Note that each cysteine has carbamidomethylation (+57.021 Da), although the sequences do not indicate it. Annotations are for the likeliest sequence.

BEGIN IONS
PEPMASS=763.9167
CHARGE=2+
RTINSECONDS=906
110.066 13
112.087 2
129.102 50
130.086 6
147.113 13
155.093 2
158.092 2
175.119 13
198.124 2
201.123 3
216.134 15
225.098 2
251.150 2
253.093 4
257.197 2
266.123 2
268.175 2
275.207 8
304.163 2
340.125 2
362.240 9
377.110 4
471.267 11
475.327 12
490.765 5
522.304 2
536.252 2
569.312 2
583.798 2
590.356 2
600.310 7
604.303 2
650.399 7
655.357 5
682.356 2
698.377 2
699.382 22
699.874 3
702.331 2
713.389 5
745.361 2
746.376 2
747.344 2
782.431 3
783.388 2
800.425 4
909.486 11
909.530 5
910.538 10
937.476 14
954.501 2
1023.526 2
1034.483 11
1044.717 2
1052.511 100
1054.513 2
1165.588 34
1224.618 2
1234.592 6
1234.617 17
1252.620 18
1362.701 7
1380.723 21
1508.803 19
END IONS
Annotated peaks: no assignments
Leading candidate: no confident match
Observed mass: 1525.819 Da

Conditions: This one is from Schistosoma mansoni. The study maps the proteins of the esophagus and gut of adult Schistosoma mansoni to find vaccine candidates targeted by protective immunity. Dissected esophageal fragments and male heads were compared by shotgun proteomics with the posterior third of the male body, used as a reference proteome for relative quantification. Recorded for this sample: material: male head; time: adult, 45 days after mouse infection; sex: male. Digestion enzyme: trypsin.